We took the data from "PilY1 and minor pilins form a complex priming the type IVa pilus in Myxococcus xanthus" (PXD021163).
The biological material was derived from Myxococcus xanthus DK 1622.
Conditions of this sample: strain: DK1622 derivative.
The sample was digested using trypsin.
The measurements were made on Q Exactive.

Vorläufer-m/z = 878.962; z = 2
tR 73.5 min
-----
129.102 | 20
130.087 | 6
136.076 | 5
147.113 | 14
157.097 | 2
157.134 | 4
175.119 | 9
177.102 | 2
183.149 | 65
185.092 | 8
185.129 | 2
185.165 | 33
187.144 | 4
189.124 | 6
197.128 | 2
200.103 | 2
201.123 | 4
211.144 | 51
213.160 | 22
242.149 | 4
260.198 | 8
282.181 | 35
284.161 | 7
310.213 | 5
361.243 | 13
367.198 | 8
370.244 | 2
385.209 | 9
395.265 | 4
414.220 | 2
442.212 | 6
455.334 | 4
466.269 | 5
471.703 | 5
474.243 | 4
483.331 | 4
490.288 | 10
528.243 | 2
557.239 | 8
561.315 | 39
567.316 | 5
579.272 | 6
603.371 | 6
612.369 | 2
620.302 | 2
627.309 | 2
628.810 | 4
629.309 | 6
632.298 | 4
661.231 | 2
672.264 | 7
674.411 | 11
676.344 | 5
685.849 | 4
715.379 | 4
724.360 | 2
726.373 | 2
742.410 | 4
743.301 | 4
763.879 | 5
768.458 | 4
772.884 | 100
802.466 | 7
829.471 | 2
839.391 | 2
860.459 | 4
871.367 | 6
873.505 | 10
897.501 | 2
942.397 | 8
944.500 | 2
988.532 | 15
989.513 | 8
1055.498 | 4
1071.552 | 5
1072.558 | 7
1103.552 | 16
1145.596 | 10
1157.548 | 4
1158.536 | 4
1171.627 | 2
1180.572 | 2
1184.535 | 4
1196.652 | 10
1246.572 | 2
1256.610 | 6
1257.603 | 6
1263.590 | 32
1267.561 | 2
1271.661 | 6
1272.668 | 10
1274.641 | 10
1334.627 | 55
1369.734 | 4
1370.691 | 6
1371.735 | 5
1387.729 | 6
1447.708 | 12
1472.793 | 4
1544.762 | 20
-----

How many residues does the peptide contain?
A total of 16 residues.

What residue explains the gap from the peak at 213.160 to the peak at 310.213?
It works out to 97.053, which fits proline (P) (residue mass 97.053).

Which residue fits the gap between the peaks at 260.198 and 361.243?
The two peaks differ by 101.045; this matches threonine (T), residue mass 101.048.

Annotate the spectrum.
y14^2+	772.88
internal-PL-28	183.15
y12	1334.63
internal-PL	211.14
internal-PLA	282.18
a2	185.17
y11	1263.59
b2	213.16
y14	1544.76
y1-18	129.10
y10	1103.55
y9	988.53
y1	147.11
y3	361.24
y13	1447.71
y6	674.41
y8	873.51
y4	490.29
y2	260.20
internal-PLAC(cam)D	557.24
y7	802.47
internal-PLAC(cam)DD	672.26
y1-17	130.09
y5	603.37
internal-PLAC(cam)	442.21
y14-18^2+	763.88
b3	310.21
y11^2+	632.30
internal-LA-28	157.13
internal-AQ	200.10
internal-LA	185.13
internal-VP	197.13
y13^2+	724.36
y11-17	1246.57

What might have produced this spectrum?
LVPLAC(cam)DDAQALETLK
Match probability: 99%

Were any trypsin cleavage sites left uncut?
No site was missed.

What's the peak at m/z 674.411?
Ion y6 is the peak at m/z 674.411: the last 6 residues (ALETLK), charge 1+.

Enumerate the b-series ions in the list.
b2 and b3.